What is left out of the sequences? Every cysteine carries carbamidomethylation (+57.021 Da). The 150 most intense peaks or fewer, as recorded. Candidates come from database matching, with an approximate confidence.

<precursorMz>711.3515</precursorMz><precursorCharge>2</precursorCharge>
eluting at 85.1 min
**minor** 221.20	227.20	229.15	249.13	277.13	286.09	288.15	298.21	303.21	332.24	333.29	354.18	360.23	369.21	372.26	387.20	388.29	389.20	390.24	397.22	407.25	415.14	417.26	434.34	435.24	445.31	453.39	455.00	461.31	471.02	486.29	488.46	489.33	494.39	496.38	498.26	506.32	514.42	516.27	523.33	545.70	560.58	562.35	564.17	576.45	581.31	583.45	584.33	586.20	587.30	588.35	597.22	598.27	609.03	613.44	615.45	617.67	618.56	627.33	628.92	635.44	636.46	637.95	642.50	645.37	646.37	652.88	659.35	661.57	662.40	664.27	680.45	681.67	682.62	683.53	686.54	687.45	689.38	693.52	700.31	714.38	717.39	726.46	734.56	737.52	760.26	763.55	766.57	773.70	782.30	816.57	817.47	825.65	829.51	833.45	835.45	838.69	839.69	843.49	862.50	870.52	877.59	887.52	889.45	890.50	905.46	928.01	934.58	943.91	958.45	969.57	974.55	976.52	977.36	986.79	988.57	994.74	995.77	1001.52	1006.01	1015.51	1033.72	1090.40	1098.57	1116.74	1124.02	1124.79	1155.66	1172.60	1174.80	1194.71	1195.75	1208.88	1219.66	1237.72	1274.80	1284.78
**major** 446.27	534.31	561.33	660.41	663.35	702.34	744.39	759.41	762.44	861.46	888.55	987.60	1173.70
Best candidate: FTGEVEVVDGGFR[Label:13C(6)15N(4)], 99%
Chemical formula: C57[13C]6H94N12[15N]4O21; Theoretical neutral mass: 1420.6862 Da; Mass error: +1.6 ppm; Matched intensity: 76%; Cleavages seen: 12 of 12; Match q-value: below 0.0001; Precursor neutral mass: 1420.688 Da; Residues the ladder does not order: none
Assignments: 332.24 y2, 389.20 y3, 446.27 y4, 561.33 y5, 660.41 y6, 759.41 y7, 888.55 y8, 987.60 y9, 1116.74 y10, 1173.70 y11, 637.95 y12++, 249.13 b2, 435.24 b4, 534.31 b5, 663.35 b6, 762.44 b7, 861.46 b8, 976.52 b9, 1237.72 b12, 870.52 y8-H2O, 969.57 y9-H2O, 288.15 b3-H2O, 417.26 b4-H2O, 516.27 b5-H2O, 645.37 b6-H2O, 744.39 b7-H2O, 843.49 b8-H2O, 958.45 b9-H2O, 221.20 a2, 407.25 a4, 506.32 a5, 833.45 a8, 702.34 prec-H2O++, 562.35 y5 isotope, 646.37 b6-H2O isotope, 661.57 y6 isotope, 664.27 b6 isotope, 760.26 y7 isotope, 763.55 b7 isotope, 862.50 b8 isotope, 889.45 y8 isotope, 977.36 b9 isotope, 988.57 y9 isotope, 1174.80 y11 isotope

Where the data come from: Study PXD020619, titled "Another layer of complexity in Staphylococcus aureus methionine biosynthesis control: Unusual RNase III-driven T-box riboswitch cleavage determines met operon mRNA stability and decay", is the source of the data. Species of origin: Staphylococcus aureus subsp. aureus str. Newman. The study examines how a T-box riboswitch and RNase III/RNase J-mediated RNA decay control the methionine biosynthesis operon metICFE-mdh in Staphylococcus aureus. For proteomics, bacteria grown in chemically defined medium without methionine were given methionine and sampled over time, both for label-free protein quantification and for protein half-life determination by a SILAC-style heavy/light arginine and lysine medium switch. Digestion: trypsin. The spectra were recorded with CID fragmentation. The fragment scans are low resolution (about ±0.5 m/z).